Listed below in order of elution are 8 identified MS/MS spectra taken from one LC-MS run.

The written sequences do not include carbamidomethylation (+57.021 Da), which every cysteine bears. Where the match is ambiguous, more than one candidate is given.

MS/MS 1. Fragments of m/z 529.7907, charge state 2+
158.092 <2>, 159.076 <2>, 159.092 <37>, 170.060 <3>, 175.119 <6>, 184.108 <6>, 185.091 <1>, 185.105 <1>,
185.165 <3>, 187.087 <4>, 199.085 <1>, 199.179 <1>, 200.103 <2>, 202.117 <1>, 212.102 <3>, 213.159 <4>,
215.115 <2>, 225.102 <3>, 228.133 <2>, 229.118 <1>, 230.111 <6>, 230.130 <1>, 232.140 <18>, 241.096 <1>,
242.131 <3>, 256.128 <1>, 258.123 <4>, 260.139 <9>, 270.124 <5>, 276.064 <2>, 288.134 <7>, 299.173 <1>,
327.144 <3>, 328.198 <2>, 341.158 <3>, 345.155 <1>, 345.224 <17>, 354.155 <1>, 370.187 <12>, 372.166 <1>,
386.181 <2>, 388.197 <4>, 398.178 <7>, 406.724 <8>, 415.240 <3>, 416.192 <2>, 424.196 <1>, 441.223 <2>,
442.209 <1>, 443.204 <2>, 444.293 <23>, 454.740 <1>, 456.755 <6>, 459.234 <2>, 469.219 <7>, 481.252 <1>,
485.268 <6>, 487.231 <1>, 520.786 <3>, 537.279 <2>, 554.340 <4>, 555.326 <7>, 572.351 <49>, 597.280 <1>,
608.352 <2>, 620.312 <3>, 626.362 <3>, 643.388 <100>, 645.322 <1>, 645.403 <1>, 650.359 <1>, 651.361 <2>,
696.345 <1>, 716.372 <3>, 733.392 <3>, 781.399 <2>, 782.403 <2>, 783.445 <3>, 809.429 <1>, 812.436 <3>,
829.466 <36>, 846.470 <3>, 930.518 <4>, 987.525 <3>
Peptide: AGTWAQVLGR
ID confidence: 99%
Other possibilities: n/a
Peptide ends: one end was not made by the enzyme
Annotated peaks:
y(1) 175.119
y(2) 232.140
y(3) 345.224
y(4) 444.293
y(5) 572.351
y(6) 643.388
y(7) 829.466
y(7) 2+ 415.240
y(8) 930.518
b(3) 230.111
b(4) 416.192
b(5) 487.231
y(1)-NH3 158.092
y(2)-NH3 215.115
y(3)-NH3 328.198
y(5)-NH3 555.326
y(6)-NH3 626.362
y(7)-NH3 812.436
y(7)-NH3 2+ 406.724
y(8)-H2O 2+ 456.755
y(9)-H2O 2+ 485.268
b(3)-H2O 212.102
b(4)-H2O 398.178
b(5)-H2O 469.219
b(6)-H2O 597.280
b(7)-H2O 696.345
b(8)-H2O 809.429
a(3) 202.117
a(4) 388.197
a(5) 459.234
prec-H2O 2+ 520.786
internal-GT 159.076
internal-VL-CO 185.165
internal-AQ 200.103
internal-VL 213.159
internal-QV 228.133
internal-WA-CO 230.130
internal-WA 258.123
internal-TW-CO 260.139
internal-TW-H2O 270.124
internal-TW 288.134
internal-AQV 299.173
internal-GTW-H2O 327.144
internal-GTW 345.155
internal-WAQ 386.181
Imm-W 159.092

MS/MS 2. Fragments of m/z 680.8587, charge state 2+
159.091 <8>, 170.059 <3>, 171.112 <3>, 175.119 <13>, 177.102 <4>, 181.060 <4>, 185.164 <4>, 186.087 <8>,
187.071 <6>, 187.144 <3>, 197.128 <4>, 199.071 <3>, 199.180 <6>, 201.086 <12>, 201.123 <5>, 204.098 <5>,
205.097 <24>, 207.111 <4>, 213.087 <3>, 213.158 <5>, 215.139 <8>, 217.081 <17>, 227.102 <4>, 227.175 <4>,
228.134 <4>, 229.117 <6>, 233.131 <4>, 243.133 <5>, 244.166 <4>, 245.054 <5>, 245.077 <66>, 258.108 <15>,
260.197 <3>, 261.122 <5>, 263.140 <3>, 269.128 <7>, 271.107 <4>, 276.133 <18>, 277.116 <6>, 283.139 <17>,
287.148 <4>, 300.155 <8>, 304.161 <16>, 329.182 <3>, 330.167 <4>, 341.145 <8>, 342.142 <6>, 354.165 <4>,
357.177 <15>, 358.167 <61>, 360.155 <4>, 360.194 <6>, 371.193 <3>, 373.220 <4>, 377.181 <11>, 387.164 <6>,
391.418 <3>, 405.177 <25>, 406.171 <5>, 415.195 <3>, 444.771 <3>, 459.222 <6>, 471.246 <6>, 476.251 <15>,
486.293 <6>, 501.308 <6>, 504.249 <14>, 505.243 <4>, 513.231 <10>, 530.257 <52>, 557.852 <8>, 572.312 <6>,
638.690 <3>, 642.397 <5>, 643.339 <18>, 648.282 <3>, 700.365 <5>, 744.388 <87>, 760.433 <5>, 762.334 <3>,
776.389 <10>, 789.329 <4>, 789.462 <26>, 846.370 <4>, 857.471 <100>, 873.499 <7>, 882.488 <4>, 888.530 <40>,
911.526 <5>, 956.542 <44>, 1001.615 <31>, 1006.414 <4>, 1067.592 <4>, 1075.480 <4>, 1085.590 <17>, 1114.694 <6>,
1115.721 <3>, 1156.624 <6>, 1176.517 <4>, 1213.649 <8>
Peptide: FGAEVITIPEER
ID confidence: 99%
Other possibilities: n/a
Peptide ends: one end was not made by the enzyme
Annotated peaks:
y(1) 175.119
y(2) 304.161
y(4) 530.257
y(5) 643.339
y(6) 744.388
y(7) 857.471
y(8) 956.542
y(9) 1085.590
y(10) 1156.624
y(11) 1213.649
b(2) 205.097
b(3) 276.133
b(4) 405.177
b(5) 504.249
y(3)-H2O 415.195
y(4)-NH3 513.231
b(4)-H2O 387.164
b(7)-H2O 700.365
a(2) 177.102
a(4) 377.181
a(5) 476.251
internal-VI-CO 185.164
internal-IT-CO 187.144
internal-IT-H2O 197.128
internal-AE 201.086
internal-EV-CO 201.123
internal-VI 213.158
internal-IT 215.139
internal-PE 227.102
internal-EV 229.117
internal-GAE 258.108
internal-AEV 300.155
internal-GAEV 357.177

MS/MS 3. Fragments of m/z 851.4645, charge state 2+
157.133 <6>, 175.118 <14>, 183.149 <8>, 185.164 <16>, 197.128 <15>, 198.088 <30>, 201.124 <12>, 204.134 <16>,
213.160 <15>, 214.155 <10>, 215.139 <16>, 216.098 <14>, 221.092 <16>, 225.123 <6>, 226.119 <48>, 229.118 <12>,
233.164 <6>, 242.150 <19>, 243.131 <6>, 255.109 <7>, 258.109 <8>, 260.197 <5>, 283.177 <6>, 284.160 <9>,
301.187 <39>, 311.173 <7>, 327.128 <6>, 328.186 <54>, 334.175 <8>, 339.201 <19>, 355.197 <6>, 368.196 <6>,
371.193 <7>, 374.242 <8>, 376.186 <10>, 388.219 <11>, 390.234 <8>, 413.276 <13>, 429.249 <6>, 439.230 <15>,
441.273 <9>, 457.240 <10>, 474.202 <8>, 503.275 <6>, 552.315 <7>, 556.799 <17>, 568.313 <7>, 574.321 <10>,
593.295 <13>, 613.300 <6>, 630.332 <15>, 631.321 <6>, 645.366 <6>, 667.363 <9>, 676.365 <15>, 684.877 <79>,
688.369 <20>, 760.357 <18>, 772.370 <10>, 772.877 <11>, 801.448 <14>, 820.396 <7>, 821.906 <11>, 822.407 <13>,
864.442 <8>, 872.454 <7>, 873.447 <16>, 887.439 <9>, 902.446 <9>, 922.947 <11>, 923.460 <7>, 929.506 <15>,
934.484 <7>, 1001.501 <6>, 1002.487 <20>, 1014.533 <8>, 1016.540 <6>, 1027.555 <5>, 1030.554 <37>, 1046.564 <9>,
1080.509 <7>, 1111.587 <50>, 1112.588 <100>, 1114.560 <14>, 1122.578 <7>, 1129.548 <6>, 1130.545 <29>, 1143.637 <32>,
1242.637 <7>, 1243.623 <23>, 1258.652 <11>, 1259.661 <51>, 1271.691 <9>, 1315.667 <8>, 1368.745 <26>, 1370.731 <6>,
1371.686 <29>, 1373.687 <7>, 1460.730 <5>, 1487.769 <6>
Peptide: YGLPQLTQINAENIK
ID confidence: 99%
Other possibilities: n/a
Peptide ends: one end was not made by the enzyme
Annotated peaks:
y(2) 260.197
y(3) 374.242
y(5) 574.321
y(6) 688.369
y(7) 801.448
y(8) 929.506
y(9) 1030.554
y(10) 1143.637
y(11) 1271.691
y(12) 1368.745
y(12) 2+ 684.877
b(2) 221.092
b(3) 334.175
y(12)-NH3 2+ 676.365
b(10)-NH3 1111.587
internal-LPQ 339.201
internal-TQIN 457.240
internal-PQLTQ 568.313

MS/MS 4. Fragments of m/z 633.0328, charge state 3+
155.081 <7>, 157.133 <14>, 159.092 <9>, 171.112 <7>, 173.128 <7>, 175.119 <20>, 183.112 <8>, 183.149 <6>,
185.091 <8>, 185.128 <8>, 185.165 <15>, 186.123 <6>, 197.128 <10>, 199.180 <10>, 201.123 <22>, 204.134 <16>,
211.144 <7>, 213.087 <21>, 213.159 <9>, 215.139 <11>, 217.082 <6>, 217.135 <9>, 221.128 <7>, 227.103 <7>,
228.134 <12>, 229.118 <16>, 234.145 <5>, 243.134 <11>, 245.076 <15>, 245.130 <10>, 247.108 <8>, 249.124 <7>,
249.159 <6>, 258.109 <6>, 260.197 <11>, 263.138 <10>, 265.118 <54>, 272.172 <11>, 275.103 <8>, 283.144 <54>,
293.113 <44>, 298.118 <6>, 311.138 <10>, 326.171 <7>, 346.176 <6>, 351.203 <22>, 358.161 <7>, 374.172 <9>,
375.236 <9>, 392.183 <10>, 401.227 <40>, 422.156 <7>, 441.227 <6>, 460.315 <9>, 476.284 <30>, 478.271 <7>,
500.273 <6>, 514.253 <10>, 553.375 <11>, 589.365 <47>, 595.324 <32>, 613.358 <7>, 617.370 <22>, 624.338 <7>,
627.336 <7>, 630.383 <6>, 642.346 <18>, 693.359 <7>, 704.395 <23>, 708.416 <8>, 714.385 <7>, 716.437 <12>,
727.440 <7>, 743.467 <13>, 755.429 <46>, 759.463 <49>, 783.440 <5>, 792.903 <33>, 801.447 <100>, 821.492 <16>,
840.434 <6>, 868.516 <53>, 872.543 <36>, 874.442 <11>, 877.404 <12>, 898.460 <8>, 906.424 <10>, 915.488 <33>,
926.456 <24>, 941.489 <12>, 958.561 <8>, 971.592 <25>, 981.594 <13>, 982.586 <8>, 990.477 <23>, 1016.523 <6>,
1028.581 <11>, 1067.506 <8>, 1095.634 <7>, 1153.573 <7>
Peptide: LKGVDEILINPDITSIR selected as M+1
ID confidence: 99%
Other possibilities: n/a
Annotated peaks:
y(1) 175.119
y(3) 375.236
y(4) 476.284
y(5) 589.365
y(6) 704.395
y(7) 801.447
y(7) 2+ 401.227
y(8) 915.488
y(9) 1028.581
b(6) 642.346
b(7) 755.429
b(8) 868.516
b(9) 981.594
b(10) 1095.634
y(7)-H2O 783.440
y(8)-NH3 898.460
b(6)-H2O 624.338
a(7) 727.440
internal-PDI 326.171
internal-DEI 358.161
internal-PDITS 514.253
internal-PDITSI 627.336

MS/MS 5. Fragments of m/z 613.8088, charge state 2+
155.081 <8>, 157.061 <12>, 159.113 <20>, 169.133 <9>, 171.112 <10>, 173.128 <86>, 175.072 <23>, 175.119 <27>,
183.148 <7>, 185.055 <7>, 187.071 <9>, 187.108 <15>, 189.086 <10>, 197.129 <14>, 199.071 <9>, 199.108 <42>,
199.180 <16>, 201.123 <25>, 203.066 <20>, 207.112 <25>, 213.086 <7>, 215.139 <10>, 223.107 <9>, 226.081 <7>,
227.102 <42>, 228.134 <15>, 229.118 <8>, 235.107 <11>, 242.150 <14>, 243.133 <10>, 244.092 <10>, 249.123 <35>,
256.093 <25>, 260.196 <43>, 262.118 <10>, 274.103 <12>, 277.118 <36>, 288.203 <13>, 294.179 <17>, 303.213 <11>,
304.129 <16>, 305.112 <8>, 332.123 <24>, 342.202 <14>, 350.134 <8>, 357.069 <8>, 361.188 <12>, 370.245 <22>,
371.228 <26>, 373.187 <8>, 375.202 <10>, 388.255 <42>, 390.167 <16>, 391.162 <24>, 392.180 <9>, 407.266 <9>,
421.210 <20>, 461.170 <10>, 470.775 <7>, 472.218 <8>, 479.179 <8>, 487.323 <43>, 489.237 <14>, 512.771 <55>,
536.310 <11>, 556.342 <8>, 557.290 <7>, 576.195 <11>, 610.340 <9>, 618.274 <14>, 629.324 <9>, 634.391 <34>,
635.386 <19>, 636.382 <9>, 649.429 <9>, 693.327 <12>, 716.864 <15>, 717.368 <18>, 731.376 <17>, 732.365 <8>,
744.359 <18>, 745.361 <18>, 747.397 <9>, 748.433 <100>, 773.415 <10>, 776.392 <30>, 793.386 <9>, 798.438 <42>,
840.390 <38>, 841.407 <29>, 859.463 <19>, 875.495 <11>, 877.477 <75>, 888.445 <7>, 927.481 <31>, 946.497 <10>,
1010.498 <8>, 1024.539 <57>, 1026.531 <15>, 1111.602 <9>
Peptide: N(deam)SFENFVQLK
ID confidence: 98%
Other possibilities: n/a
Annotated peaks:
y(2) 260.196
y(3) 388.255
y(4) 487.323
y(5) 634.391
y(6) 748.433
y(7) 877.477
y(8) 1024.539
y(8) 2+ 512.771
b(2) 203.066
b(3) 350.134
b(4) 479.179
y(3)-H2O 370.245
y(3)-NH3 371.228
y(7)-H2O 859.463
b(2)-H2O 185.055
b(3)-H2O 332.123
b(4)-H2O 461.170
b(5)-NH3 576.195
a(2) 175.072
internal-NFV 361.188
internal-FVQ 375.202
internal-FEN 391.162

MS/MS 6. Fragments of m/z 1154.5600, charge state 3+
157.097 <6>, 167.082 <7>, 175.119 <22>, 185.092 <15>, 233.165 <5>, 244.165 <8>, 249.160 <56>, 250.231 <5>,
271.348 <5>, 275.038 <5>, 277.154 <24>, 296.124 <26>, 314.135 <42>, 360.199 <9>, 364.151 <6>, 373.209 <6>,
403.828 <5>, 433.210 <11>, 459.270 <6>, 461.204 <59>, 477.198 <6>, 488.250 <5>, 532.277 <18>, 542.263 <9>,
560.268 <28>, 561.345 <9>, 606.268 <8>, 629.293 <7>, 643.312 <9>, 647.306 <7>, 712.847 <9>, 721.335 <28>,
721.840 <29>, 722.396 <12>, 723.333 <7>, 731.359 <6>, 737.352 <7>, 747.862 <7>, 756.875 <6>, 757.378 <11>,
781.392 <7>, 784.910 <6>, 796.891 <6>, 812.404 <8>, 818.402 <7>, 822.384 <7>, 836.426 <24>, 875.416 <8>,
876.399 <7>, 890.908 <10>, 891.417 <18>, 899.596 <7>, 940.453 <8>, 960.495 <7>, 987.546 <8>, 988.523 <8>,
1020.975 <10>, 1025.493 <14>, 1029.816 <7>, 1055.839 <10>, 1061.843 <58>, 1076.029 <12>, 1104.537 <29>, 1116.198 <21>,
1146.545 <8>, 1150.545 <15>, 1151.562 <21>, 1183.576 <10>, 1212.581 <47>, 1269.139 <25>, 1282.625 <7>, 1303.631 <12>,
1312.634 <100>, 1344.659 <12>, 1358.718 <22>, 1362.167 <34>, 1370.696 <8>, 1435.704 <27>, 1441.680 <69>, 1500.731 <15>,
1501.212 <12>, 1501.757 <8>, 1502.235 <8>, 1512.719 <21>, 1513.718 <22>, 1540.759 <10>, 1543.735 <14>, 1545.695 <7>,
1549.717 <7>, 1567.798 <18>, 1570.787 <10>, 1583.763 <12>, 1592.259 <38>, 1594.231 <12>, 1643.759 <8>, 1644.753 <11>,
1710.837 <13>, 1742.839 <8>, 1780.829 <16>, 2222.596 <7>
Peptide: IYPSEFVSLDTGTGLVHMAPGHGQEDYVVGQR selected as M+2
ID confidence: 99%
Other possibilities: n/a
Annotated peaks:
y(1) 175.119
y(3) 360.199
y(4) 459.270
y(10) 1150.545
y(13) 1441.680
y(13) 2+ 721.335
y(14) 1512.719
y(14) 2+ 756.875
y(15) 1643.759
y(15) 2+ 822.384
y(16) 1780.829
y(16) 2+ 890.908
y(17) 2+ 940.453
y(19) 2+ 1025.493
y(20) 2+ 1076.029
y(21) 2+ 1104.537
y(23) 2+ 1212.581
y(26) 2+ 1362.167
y(27) 2+ 1435.704
y(29) 2+ 1543.735
y(30) 2+ 1592.259
y(30) 3+ 1061.843
y(31) 3+ 1116.198
b(2) 277.154
b(6) 737.352
b(7) 836.426
b(10) 1151.562
b(25) 2+ 1312.634
b(28) 2+ 1501.212
y(14)-H2O 2+ 747.862
y(30)-NH3 2+ 1583.763
b(7)-H2O 818.402
b(22)-H2O 2+ 1146.545
b(25)-H2O 2+ 1303.631
a(2) 249.160
internal-VG 157.097
internal-PS-H2O 167.082
internal-PS 185.092
internal-PSE-H2O 296.124
internal-PSE 314.135
internal-SEF 364.151
internal-PSEF 461.204
internal-YPSE 477.198
internal-PSEFV 560.268
internal-PGHGQE 606.268
internal-PSEFVS 647.306
y(13) 2+ M+1 721.840
y(14) 2+ M+1 757.378
y(16) 2+ M+1 891.417
y(14) M+1 1513.718
y(15) M+1 1644.753

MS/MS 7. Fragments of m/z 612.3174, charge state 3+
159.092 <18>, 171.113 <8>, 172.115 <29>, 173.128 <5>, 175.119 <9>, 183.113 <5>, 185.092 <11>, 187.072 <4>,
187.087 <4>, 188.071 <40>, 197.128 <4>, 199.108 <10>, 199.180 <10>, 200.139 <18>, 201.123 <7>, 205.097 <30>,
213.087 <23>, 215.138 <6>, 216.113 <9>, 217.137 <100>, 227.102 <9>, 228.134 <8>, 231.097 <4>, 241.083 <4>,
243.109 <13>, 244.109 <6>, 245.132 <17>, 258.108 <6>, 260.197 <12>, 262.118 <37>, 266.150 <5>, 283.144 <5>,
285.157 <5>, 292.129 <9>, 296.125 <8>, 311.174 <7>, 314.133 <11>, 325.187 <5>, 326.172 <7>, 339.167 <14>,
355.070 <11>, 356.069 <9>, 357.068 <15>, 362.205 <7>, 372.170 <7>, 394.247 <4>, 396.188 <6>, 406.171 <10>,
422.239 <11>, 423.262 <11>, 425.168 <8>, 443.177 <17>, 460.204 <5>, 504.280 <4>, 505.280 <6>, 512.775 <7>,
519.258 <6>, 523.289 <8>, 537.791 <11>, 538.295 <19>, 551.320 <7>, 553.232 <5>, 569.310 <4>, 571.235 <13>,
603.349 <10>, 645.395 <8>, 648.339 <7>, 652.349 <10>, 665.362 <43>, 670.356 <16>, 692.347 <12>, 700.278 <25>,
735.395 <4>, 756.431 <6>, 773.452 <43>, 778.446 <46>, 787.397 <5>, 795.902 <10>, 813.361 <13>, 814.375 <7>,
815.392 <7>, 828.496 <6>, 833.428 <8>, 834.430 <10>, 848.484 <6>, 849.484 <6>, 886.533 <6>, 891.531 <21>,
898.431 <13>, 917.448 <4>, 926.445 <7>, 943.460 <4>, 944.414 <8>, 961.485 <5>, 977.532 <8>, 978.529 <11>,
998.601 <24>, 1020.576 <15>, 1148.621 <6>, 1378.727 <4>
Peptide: MIPDTEQELINQYLK
ID confidence: 90%
Other possibilities: n/a
Annotated peaks:
y(2) 260.197
y(3) 423.262
y(4) 551.320
y(5) 665.362
y(6) 778.446
y(7) 891.531
y(8) 1020.576
y(9) 1148.621
y(11) 1378.727
y(13) 2+ 795.902
b(2) 245.132
b(8) 944.414
y(5)-NH3 648.339
y(13)-NH3 2+ 787.397
a(2) 217.137
internal-PDT-H2O 296.125
internal-PDT 314.133
internal-IPD 326.172
internal-NQY 406.171
internal-PDTE 443.177
internal-INQY 519.258
internal-PDTEQ 571.235
internal-PDTEQE 700.278

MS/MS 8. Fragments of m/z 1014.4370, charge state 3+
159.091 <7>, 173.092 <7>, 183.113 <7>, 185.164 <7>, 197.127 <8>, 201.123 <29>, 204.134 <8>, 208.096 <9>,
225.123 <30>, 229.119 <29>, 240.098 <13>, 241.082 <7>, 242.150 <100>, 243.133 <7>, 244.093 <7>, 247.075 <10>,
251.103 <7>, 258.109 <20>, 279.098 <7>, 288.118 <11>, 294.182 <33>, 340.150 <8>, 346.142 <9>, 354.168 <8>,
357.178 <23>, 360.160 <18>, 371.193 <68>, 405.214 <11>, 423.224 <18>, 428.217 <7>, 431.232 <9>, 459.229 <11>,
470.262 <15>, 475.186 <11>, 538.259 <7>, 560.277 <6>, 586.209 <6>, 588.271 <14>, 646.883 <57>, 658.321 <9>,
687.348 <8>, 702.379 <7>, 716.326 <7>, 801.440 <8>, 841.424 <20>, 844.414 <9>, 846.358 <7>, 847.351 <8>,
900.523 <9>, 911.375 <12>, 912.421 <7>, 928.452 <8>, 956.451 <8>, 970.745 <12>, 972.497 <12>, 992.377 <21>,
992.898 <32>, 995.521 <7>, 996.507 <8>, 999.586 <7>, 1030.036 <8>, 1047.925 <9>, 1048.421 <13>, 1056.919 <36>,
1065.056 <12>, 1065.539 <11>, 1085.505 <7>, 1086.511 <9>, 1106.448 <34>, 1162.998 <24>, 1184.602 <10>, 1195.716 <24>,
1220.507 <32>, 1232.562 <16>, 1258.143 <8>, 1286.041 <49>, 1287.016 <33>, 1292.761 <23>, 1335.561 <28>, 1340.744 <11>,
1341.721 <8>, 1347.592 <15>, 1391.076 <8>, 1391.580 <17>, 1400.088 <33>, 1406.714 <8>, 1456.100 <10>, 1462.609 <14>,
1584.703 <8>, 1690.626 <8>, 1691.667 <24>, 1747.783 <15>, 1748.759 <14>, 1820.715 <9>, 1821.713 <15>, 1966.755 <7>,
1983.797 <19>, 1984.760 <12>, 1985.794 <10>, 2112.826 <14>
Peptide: IQEVMDLVEYENDDDFEDRFDEFK selected as M+1
ID confidence: 99%
Other possibilities: n/a
Annotated peaks:
y(2) 294.182
y(3) 423.224
y(4) 538.259
y(6) 841.424
y(7) 956.451
y(8) 1085.505
y(9) 1232.562
y(10) 1347.592
y(11) 1462.609
y(13) 1691.667
y(13) 2+ 846.358
y(14) 1820.715
y(15) 1983.797
y(16) 2112.826
y(16) 2+ 1056.919
y(17) 2+ 1106.448
y(18) 2+ 1162.998
y(19) 2+ 1220.507
y(20) 2+ 1286.041
y(21) 2+ 1335.561
y(22) 2+ 1400.088
b(2) 242.150
b(3) 371.193
b(4) 470.262
b(6) 716.326
y(3)-H2O 405.214
y(15)-NH3 1966.755
y(16)-H2O 2+ 1047.925
y(16)-NH3 2+ 1048.421
y(22)-H2O 2+ 1391.076
y(22)-NH3 2+ 1391.580
b(2)-NH3 225.123
b(3)-NH3 354.168
internal-EV-CO 201.123
internal-EV 229.119
internal-QE-H2O 240.098
internal-EN 244.093
internal-MD 247.075
internal-QE 258.109
internal-VMD 346.142
internal-QEV 357.178
internal-EVM 360.160
internal-VMDL 459.229
internal-EVMD 475.186
y(8) M+1 1086.511
y(14) M+1 1821.713

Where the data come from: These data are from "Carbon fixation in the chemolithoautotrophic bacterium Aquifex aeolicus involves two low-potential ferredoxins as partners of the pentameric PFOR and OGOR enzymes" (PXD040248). Organism: Aquifex aeolicus. The proteins were cleaved with trypsin. Spectra from Q Exactive, fragmentation method HCD.